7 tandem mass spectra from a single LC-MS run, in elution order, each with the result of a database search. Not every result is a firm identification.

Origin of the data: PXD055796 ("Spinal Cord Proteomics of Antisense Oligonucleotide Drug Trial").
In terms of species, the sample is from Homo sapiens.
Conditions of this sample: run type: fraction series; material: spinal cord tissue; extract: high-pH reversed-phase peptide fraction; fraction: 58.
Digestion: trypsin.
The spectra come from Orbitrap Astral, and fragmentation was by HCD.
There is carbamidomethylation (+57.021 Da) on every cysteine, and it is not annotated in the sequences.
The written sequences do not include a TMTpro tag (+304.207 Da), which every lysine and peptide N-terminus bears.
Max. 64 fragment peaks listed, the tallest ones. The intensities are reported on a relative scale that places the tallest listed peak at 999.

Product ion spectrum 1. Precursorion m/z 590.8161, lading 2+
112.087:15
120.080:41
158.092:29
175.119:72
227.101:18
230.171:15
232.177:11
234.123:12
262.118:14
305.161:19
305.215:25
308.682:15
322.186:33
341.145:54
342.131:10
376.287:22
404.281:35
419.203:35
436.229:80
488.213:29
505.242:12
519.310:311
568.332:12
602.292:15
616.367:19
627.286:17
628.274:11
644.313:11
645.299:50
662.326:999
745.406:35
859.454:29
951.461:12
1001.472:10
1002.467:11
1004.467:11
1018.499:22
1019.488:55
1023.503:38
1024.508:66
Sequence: VDPENFR (confidence 0.99)
Precursor mass error: -2.7 ppm; Explained intensity: 86%; Observed mass: 1179.618 Da
Marked peaks:
y5: 662.326
b2: 519.310
y3: 436.229
y1: 175.119
PEN internal: 341.145
y5-NH3: 645.299
imm. F: 120.080
y3-NH3: 419.203
b4: 745.406
b1: 404.281
y2: 322.186
PENF internal: 488.213
y1-NH3: 158.092
b5: 859.454
cleaved tag: 305.215
a1: 376.287
y2-NH3: 305.161
b3: 616.367
PE internal: 227.101
imm. R-NH3: 112.087
NF internal: 262.118
NF-CO internal: 234.123
y5-H2O: 644.313
DPE internal: 342.131

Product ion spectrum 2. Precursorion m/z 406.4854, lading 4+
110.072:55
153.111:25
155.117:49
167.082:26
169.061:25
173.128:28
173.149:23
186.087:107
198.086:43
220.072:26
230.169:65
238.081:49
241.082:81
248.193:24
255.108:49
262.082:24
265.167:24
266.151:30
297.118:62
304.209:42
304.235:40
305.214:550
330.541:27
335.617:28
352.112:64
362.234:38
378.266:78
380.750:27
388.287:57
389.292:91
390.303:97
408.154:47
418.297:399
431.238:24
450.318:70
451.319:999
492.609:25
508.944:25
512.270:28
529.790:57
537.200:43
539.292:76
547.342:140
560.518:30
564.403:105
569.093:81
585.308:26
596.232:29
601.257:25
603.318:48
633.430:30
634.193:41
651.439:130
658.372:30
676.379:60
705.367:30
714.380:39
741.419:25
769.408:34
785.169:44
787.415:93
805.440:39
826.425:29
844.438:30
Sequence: LEEE(-h2o)GQSLK (confidence 0.65); or LEE(-h2o)EGQSLK (confidence 0.20)
Observed mass: 1621.912 Da
Marked peaks (best match):
y1: 451.319
cleaved tag: 305.214
b1: 418.297
b2: 547.342
y3: 651.439
GQ internal: 186.087
y2: 564.403
a1: 390.303
b4: 787.415
EE(-h2o) internal: 241.082
E(-h2o)GQ internal: 297.118
b3: 676.379
y7-H2O²⁺: 529.790
y8²⁺: 603.318
b4-H2O: 769.408
b3-H2O: 658.372
y3-H2O: 633.430
b5: 844.438
b5-H2O: 826.425
E(-h2o)G internal: 169.061

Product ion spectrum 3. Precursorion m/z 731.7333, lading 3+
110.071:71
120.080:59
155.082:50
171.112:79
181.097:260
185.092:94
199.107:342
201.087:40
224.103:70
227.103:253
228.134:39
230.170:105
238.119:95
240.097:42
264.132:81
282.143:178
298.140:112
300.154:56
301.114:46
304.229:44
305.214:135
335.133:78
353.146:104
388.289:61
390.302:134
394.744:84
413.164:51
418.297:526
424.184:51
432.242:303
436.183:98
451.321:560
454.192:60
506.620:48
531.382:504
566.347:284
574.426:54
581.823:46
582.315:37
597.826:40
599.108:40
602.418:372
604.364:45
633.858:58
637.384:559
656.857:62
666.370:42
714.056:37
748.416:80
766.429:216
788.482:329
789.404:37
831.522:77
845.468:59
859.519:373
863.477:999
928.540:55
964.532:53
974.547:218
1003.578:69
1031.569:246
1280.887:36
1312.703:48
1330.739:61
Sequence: IIAEGAN(deam)GPTTPEADK (confidence 0.99)
Precursor mass error: -1.9 ppm; Explained intensity: 81%; Observed mass: 2192.178 Da
Marked peaks:
y5: 863.477
y1: 451.321
y3: 637.384
b1: 418.297
b2: 531.382
b6: 859.519
b3: 602.418
PT internal: 199.107
b5: 788.482
y5²⁺: 432.242
y2: 566.347
PT-H2O internal: 181.097
PE internal: 227.103
b8: 1031.569
b7: 974.547
y4: 766.429
PTT-H2O internal: 282.143
cleaved tag: 305.214
a1: 390.302
PEA internal: 298.140
y4-H2O: 748.416
PT-CO internal: 171.112
a6: 831.522
a8: 1003.578
y5-H2O: 845.468
PTT internal: 300.154
a3: 574.426
y6: 964.532
PEAD internal: 413.164
GP internal: 155.082
b11-H2O: 1312.703
y8²⁺: 581.823
GAN(deam)G internal: 301.114
AE internal: 201.087

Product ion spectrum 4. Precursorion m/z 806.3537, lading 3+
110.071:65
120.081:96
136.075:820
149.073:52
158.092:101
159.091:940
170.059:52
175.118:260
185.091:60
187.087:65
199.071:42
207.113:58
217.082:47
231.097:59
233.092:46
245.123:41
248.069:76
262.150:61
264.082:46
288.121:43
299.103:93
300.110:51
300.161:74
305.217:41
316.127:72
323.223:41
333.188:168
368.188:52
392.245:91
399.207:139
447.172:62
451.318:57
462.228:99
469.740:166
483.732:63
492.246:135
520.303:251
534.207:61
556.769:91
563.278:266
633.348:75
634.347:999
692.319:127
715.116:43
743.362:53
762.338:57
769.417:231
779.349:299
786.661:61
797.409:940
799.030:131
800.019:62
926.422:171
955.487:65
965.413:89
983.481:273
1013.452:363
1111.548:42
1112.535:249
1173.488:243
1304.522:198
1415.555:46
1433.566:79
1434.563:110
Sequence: SQNYWEMCSFSETEASR selected as M+1 (confidence 0.99)
Explained intensity: 79%; Observed mass: 2416.039 Da (M+1 peak)
Marked peaks:
b3: 634.347
b4: 797.409
imm. W: 159.091
imm. Y: 136.075
y9: 1013.452
y7: 779.349
b5: 983.481
y5: 563.278
y1: 175.118
b2: 520.303
b6: 1112.535
y10: 1173.488
a4: 769.417
y11: 1304.522
y8: 926.422
y3: 333.188
y6: 692.319
y12+i: 1434.563
y1-NH3: 158.092
y4: 462.228
imm. F: 120.081
b1: 392.245
y12: 1433.566
CS internal: 248.069
WE internal: 316.127
WEM internal: 447.172
precursor-H2O³⁺: 800.019
y2: 262.150
ET internal: 231.097
SE internal: 217.082
y12-H2O: 1415.555
SE-H2O internal: 199.071
y2-NH3: 245.123

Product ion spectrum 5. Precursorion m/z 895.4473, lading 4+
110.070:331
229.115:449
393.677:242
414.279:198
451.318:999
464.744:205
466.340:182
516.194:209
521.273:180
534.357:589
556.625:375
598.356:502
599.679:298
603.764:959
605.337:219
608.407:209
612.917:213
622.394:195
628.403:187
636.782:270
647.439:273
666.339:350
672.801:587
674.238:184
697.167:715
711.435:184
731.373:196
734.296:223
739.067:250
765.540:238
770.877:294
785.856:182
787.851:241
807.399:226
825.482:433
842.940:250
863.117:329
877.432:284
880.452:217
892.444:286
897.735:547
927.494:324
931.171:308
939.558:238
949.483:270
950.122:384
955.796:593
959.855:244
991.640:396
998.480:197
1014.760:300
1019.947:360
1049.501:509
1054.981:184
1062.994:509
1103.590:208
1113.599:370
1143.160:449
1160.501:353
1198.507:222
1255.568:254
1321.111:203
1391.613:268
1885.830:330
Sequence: GPEGPQGPP(ox)GHQGPP(ox)GPDECEILDIIM(ox)K (confidence 0.35); or anything else (confidence 0.65)
Observed mass: 3577.760 Da
Marked peaks:
y1: 451.318
y2-CH4SO: 534.357
b19²⁺: 1062.994
y2: 598.356
b11²⁺: 666.339
imm. H: 110.070
b7: 927.494
b16²⁺: 892.444
y3-CH4SO: 647.439
b22-NH3²⁺: 1255.568
y5: 939.558
b14²⁺: 807.399
b21-H2O²⁺: 1198.507
b18²⁺: 998.480
y3: 711.435

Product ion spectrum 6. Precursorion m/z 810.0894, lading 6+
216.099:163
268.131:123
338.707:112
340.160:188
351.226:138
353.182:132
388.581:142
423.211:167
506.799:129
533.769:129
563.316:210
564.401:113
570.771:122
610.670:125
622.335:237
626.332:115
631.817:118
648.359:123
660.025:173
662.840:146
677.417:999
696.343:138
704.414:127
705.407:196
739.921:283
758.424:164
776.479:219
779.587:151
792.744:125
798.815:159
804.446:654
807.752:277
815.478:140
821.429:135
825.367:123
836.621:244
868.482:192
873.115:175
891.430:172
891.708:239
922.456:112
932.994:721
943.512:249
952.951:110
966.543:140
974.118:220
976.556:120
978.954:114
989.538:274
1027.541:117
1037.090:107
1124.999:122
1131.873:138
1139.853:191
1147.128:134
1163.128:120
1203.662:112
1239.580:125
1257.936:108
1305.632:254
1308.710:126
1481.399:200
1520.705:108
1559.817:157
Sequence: KQQGLEDAEQELLSDDASSVSQIQSQTQSPQNVPEK selected as M+1 (confidence 0.75); or KQQGLEDAEQELLSDDASSVSQIQSQTQSPQN(deam)VPEK (confidence 0.10); or anything else (confidence 0.15)
Observed mass: 4854.493 Da (M+1 peak)
Marked peaks (best match):
y3: 677.417
b11²⁺: 932.994
b9²⁺: 804.446
b8²⁺: 739.921
b12²⁺: 989.538
y4: 776.479
b10²⁺: 868.482
PQN internal: 340.160
y11: 1559.817
b15²⁺: 1147.128
b7²⁺: 704.414
b13-H2O²⁺: 1037.090

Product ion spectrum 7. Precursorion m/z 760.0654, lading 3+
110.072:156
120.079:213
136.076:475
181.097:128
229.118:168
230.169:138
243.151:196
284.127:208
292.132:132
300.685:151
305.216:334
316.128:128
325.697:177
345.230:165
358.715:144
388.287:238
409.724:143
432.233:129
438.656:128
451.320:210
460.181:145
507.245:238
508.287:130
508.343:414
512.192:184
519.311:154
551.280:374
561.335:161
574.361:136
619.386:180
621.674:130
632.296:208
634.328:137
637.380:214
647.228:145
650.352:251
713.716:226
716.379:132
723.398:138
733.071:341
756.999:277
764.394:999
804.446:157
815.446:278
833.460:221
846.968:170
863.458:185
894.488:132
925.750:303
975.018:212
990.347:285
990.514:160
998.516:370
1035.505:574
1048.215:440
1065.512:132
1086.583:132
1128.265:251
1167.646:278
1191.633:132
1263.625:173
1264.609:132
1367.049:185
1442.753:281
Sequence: MDVNVGDIDIE(-h2o)GPEGK (confidence 0.45); or MDVNVGDIDIEGPE(-h2o)GK (confidence 0.25); or MDVNVGDID(-h2o)IEGPEGK (confidence 0.05); or anything else (confidence 0.25)
Observed mass: 2277.174 Da
Marked peaks (best match):
b4: 764.394
b7: 1035.505
y2: 508.343
b2: 551.280
cleaved tag: 305.216
b3: 650.352
y3: 637.380
y1: 451.320
b5: 863.458
y3-H2O: 619.386
b9: 1263.625
y4-H2O²⁺: 358.715
y7²⁺: 508.287